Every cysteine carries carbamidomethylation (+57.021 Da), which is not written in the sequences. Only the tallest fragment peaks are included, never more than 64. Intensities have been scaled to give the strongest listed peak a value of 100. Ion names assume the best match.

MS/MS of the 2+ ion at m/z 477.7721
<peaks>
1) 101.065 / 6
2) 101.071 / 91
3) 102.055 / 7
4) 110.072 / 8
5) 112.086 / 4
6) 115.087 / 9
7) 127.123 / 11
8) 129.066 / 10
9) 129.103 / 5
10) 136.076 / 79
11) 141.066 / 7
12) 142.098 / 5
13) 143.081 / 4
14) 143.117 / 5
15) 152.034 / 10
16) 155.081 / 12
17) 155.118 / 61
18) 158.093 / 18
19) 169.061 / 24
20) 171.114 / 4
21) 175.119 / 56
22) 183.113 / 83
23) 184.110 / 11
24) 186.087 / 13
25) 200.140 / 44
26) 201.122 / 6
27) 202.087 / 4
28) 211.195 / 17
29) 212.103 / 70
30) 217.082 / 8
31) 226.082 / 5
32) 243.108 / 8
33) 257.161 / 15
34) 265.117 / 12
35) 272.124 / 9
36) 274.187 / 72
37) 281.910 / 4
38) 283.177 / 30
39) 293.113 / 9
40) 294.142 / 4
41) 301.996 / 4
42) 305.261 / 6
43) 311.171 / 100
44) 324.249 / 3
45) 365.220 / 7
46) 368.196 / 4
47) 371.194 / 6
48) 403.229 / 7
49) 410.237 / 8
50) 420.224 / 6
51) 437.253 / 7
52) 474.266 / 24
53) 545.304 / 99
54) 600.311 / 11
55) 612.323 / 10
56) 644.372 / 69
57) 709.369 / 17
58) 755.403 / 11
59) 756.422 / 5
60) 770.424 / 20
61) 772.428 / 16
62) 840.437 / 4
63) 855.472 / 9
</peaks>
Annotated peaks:
175.119	y1 +R
274.187	y2 +V
403.229	y3 +E
474.266	y4 +A
545.304	y5 +A
644.372	y6 +V
772.428	y7 +Q
183.113	b2 +[+26.0157]-VG
311.171	b3 +Q
410.237	b4 +V
158.093	y1-17
257.161	y2-17
755.403	y7-17
294.142	b3-17
155.118	a2
283.177	a3
115.087	int AA-28
143.081	int AA
143.117	int VA-28
171.114	int VA
186.087	int GQ
272.124	int AAE
371.194	int VAAE
101.071	imm. Q
102.055	imm. E
112.086	imm. R-17
Candidate: [+26.0157]-VGQVAAEVR
Estimated confidence: medium, 80%

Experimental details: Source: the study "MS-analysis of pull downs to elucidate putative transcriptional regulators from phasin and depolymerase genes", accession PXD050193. Source species: Cupriavidus necator H16. Experimental condition: strain: Re2058/pCB113 (derived from H16); material: promoter pull-down eluate from crude protein extract; medium: mineral salts medium with canola oil and urea; treatment: promoter DNA pull-down. Proteins were digested with trypsin. Data acquired on Q Exactive HF. The peak lists were processed by MaxQuant, which moves fragments of known charge to their 1+ m/z.